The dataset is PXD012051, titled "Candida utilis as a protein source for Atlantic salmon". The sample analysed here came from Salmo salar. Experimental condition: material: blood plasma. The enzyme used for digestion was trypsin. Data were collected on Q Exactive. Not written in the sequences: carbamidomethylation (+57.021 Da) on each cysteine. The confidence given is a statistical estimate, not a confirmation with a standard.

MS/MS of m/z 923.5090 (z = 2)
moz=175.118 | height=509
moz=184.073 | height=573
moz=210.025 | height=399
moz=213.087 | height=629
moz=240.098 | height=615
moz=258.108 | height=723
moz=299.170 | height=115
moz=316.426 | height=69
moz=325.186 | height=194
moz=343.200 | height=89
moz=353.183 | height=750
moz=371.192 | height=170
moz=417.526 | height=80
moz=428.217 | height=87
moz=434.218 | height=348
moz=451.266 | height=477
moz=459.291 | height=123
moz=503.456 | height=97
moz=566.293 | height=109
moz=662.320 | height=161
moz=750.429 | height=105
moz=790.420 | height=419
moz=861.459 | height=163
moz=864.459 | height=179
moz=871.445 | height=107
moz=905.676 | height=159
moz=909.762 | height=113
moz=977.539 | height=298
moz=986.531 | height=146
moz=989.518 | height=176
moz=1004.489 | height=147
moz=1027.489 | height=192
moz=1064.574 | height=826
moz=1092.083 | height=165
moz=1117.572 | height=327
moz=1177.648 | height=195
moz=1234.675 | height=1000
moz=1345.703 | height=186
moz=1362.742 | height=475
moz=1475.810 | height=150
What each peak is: 175.118 = y1 +R; 451.266 = y3 +YL; 566.293 = y4 +D; 864.459 = y7 +NAL; 977.539 = y8 +L; 1064.574 = y9 +S; 1177.648 = y10 +L; 1234.675 = y11 +G; 1362.742 = y12 +Q; 1475.810 = y13 +L; 258.108 = b2 +EQ; 371.192 = b3 +L; 1345.703 = y12-NH3; 240.098 = b2-H2O; 353.183 = b3-H2O; 343.200 = a3; 299.170 = internal LQG
Proposed sequence: EQLLQGLSLNALDYLR
Certainty: 0.99
PTMs: none
Chemical formula: C82H136N22O26
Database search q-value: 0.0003
From protein: Serpin peptidase inhibitor, clade A (Alpha-1 antiproteinase, antitrypsin), member 10a (serpina10a, A0A1S3MC75)
Protein positions: 79-94
Precursor neutral mass: 1845.003 Da